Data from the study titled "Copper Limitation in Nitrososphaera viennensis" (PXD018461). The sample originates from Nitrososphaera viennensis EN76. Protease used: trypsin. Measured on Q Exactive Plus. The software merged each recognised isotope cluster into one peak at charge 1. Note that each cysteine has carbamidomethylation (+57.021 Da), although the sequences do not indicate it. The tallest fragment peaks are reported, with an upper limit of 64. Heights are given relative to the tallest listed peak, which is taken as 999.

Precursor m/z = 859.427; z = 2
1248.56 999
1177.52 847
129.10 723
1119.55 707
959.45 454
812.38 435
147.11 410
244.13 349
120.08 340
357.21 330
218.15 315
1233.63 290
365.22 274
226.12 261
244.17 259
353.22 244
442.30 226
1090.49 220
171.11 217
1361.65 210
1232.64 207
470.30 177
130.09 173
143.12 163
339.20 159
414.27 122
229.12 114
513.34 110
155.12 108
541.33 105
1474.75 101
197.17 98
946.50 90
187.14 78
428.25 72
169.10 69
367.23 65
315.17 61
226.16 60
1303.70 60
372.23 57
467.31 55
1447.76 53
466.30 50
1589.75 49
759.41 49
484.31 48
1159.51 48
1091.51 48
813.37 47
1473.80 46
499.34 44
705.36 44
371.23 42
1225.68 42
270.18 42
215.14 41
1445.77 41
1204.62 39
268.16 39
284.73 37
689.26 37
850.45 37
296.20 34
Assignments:
147.11: y1 +K
218.15: y2 +A
365.22: y3 +F
812.38: y8
959.45: y9 +F
1090.49: y10 +M
1177.52: y11 +S
1248.56: y12 +A
1361.65: y13 +L
1589.75: y15 +DL
244.13: b2 +KD
357.21: b3 +L
470.30: b4 +L
541.33: b5 +A
759.41: b7 +SM
129.10: y1-H2O
130.09: y1-NH3
1159.51: y11-H2O
226.12: b2-H2O
339.20: b3-H2O
1119.55: b11-H2O
442.30: a4
513.34: a5
229.12: internal-DL
120.08: F immonium
Rank 1: KDLLASMFGSSSEFAK, probability 99%
Modifications: none; Chemical formula: C76H120N18O25S; Theoretical neutral mass: 1716.8393 Da; Cleavages seen: 11 of 15